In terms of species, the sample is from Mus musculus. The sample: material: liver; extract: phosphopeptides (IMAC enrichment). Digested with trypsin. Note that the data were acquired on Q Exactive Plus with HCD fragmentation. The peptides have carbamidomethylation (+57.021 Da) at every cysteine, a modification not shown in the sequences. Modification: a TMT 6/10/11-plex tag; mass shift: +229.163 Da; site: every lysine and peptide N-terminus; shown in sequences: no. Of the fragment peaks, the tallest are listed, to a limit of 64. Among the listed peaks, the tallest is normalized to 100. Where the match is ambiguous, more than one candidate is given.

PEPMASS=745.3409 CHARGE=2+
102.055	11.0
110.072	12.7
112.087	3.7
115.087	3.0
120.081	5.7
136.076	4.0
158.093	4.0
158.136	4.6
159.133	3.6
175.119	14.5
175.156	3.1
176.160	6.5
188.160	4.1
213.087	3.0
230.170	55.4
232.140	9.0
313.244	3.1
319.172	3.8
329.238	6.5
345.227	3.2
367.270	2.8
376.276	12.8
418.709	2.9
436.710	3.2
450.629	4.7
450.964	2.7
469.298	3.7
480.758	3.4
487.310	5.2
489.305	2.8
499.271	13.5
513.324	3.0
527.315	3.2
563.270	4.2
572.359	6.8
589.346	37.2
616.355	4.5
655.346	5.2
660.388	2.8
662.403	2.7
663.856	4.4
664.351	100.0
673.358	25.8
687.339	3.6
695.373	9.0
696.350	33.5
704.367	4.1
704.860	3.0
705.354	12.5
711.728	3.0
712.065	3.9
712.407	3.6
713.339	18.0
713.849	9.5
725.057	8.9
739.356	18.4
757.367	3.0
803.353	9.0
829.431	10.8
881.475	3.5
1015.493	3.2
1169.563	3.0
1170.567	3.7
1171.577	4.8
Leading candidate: M[Oxidation]ADGGGS[Phospho]PFLGR
Certainty: high
PTMs: oxidation on M1 and phosphorylation on S7 | Matched intensity: 38% | Bond coverage: 5 of 11 | Residues the ladder does not order: M1-D3, G4-S7, P8-F9
Fragment ions: 175.119 -> y1 | 232.140 -> y2 | 345.227 -> y3 | 589.346 -> y5 | 563.270 -> b3 | 158.093 -> y1-NH3 | 829.431 -> y9-H3PO4 | 1015.493 -> y11-H3PO4 | 499.271 -> b3-CH4SO | 803.353 -> b7-H3PO4 | 696.350 -> p-H3PO4 2+ | 713.339 -> p-CH4SO 2+ | 112.087 -> imm R-NH3 | 120.081 -> imm F | 230.170 -> whole tag